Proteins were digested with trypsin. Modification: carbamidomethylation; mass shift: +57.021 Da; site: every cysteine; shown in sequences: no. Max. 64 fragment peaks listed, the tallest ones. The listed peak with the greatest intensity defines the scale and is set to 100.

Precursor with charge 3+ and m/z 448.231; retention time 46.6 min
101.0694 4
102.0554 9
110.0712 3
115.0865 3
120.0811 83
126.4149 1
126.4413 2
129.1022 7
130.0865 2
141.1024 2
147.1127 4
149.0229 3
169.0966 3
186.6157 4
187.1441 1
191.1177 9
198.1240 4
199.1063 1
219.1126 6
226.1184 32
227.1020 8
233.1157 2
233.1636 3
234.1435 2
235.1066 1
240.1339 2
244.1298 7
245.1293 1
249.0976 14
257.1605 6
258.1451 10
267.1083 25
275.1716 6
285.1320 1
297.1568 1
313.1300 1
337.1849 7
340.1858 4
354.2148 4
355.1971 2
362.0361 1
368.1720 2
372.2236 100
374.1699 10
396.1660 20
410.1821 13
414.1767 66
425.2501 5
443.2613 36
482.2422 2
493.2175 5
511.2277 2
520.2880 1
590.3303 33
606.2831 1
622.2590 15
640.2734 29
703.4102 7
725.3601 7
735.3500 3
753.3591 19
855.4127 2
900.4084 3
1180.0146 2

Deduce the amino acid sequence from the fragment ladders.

The precursor has m/z 448.231 and charge 3+, which gives a neutral mass of 1341.671 Da.

From a start of water plus a proton (19.018), the y ions read from the C-terminal end:
y1 147.1127: +128.0949 = K
y2 275.1716: +128.0589 = Q
y3 372.2236: +97.0520 = P
y4 443.2613: +71.0377 = A
y5 590.3303: +147.0690 = F
y6 703.4102: +113.0799 = L/I
From: last y ion; to: whole peptide (MH+); difference: 639.27 = a gap of unknown composition

With a proton (1.007) as the starting point, the b ladder from the N-terminus reads:
b2 267.1083: +266.1010 = a mass that would fit E + H
b3 414.1767: +147.0684 = F
b4 511.2277: +97.0510 = P
b5 640.2734: +129.0457 = E
b6 753.3591: +113.0857 = L/I

Together the steps give <266.1010>FPELFAPQK, with each open stretch written as its mass. Read L as L or I.

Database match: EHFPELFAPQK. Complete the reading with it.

EH accounts for the 266.1010 gap (calc. 266.102).
The peptide's calculated mass is 1341.672 Da.

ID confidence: high, 99%
Annotated peaks: 101.07 -> Q immonium, 102.06 -> a1, 110.07 -> H immonium, 120.08 -> F immonium, 129.10 -> y1-H2O, 130.09 -> y1-NH3, 141.10 -> AP-CO internal, 147.11 -> y1, 169.10 -> AP internal, 186.62 -> y3²⁺, 191.12 -> FA-CO internal, 198.12 -> PQ-CO internal, 199.11 -> PE-CO internal, 219.11 -> FA internal, 226.12 -> PQ internal, 227.10 -> PE internal, 245.13 -> FP internal, 249.10 -> b2-H2O, 257.16 -> y2-H2O, 258.15 -> y2-NH3, 267.11 -> b2, 275.17 -> y2, 285.13 -> HF internal, 297.16 -> APQ internal, 340.19 -> PEL internal, 354.21 -> y3-H2O, 355.20 -> y3-NH3, 368.17 -> b6-H2O²⁺, 372.22 -> y3, 374.17 -> FPE internal, 396.17 -> b3-H2O, 414.18 -> b3, 425.25 -> y4-H2O, 443.26 -> y4, 493.22 -> b4-H2O, 511.23 -> b4, 590.33 -> y5, 622.26 -> b5-H2O, 640.27 -> b5, 703.41 -> y6, 725.36 -> a6, 735.35 -> b6-H2O, 753.36 -> b6